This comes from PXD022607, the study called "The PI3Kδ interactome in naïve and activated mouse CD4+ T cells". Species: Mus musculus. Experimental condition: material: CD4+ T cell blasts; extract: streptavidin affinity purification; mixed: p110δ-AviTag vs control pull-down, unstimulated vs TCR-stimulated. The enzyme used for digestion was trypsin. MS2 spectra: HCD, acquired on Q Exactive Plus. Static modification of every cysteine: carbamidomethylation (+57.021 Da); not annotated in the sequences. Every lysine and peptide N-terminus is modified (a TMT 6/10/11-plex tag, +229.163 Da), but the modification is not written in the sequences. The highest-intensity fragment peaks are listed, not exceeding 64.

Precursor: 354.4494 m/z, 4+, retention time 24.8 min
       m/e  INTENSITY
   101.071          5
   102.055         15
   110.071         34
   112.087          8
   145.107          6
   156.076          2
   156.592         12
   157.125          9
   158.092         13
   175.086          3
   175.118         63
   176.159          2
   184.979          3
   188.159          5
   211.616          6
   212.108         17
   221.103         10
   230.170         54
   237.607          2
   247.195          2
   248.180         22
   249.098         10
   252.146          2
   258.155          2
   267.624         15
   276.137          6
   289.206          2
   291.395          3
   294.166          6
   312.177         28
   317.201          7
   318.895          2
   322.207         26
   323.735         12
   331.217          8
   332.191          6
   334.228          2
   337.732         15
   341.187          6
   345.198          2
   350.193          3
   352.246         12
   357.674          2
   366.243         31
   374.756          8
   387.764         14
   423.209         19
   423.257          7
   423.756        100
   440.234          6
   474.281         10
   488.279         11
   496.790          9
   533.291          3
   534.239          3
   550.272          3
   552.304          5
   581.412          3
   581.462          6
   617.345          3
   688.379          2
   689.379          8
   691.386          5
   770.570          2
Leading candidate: SKGDEQHR (near certain)
Modifications: only the fixed ones
Monoisotopic mass: 1413.7730 Da
Precursor mass error: -3.2 ppm
Matched intensity: 63%
Bonds covered: 7 of 7
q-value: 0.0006
Protein match: FRY like transcription coactivator (Fryl, F8VQ05)
Position in protein: 103-110
Protein's organism: Mus musculus
Stretches of unproven order: none
Marked peaks:
175.118,y1
312.177,y2
156.592,y2^2
440.234,y3
317.201,b1
337.732,b2^2
366.243,b3^2
423.756,b4^2
488.279,b5^2
552.304,b6^2
158.092,y1-17
294.166,y2-18
423.209,y3-17
212.108,y3-17^2
276.137,y4-18^2
289.206,a1
350.193,prec-17^4
101.071,imm Q
102.055,imm E
110.071,imm H
112.087,imm R-17
230.170,whole tag